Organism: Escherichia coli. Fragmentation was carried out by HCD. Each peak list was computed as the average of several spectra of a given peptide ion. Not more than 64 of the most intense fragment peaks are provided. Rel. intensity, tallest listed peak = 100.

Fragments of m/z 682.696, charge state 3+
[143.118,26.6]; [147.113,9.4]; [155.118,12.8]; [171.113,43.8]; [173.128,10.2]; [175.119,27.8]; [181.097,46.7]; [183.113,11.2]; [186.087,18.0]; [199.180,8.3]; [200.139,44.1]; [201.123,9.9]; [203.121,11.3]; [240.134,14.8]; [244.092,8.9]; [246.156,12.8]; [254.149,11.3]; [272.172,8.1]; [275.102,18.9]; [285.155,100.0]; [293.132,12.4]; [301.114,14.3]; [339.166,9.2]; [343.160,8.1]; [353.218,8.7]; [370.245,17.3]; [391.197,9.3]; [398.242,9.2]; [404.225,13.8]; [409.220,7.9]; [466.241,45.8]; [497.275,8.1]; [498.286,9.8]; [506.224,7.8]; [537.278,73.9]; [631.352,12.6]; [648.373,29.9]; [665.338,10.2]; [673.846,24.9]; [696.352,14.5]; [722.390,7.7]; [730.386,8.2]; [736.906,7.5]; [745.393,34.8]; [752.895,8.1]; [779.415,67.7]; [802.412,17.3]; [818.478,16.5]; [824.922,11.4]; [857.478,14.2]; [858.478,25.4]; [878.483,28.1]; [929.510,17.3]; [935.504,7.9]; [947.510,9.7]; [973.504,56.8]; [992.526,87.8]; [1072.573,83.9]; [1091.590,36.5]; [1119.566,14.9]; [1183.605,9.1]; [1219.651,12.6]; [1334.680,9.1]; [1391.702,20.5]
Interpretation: VANLGSLGDQVNVKAGYARN - 0.99
Elemental formula: C87H144N28O29
Calculated monoisotopic mass: 2045.0654 Da
Share of listed intensity explained: 36%
Bond coverage: 11 of 19
Protein match: Large ribosomal subunit protein bL9 (rplI, P0A7R1)
Species: Escherichia coli
Peak identities:
[143.118,26.6] a(2); [147.113,9.4] ?; [155.118,12.8] ?; [171.113,43.8] b(2); [173.128,10.2] ?; [175.119,27.8] ?; [181.097,46.7] ?; [183.113,11.2] ?; [186.087,18.0] ?; [199.180,8.3] ?; [200.139,44.1] ?; [201.123,9.9] ?; [203.121,11.3] ?; [240.134,14.8] ?; [244.092,8.9] ?; [246.156,12.8] ?; [254.149,11.3] ?; [272.172,8.1] ?; [275.102,18.9] ?; [285.155,100.0] b(3); [293.132,12.4] ?; [301.114,14.3] internal GDQ; [339.166,9.2] ?; [343.160,8.1] internal DQV; [353.218,8.7] ?; [370.245,17.3] a(4); [391.197,9.3] ?; [398.242,9.2] b(4); [404.225,13.8] ?; [409.220,7.9] ?; [466.241,45.8] ?; [497.275,8.1] ?; [498.286,9.8] ?; [506.224,7.8] ?; [537.278,73.9] ?; [631.352,12.6] ?; [648.373,29.9] ?; [665.338,10.2] ?; [673.846,24.9] ?; [696.352,14.5] y(13)(2+); [722.390,7.7] ?; [730.386,8.2] ?; [736.906,7.5] ?; [745.393,34.8] ?; [752.895,8.1] y(14)(2+); [779.415,67.7] y(7); [802.412,17.3] ?; [818.478,16.5] ?; [824.922,11.4] y(16)(2+); [857.478,14.2] ?; [858.478,25.4] ?; [878.483,28.1] y(8); [929.510,17.3] ?; [935.504,7.9] ?; [947.510,9.7] ?; [973.504,56.8] ?; [992.526,87.8] y(9); [1072.573,83.9] ?; [1091.590,36.5] y(10); [1119.566,14.9] ?; [1183.605,9.1] ?; [1219.651,12.6] y(11); [1334.680,9.1] y(12); [1391.702,20.5] y(13)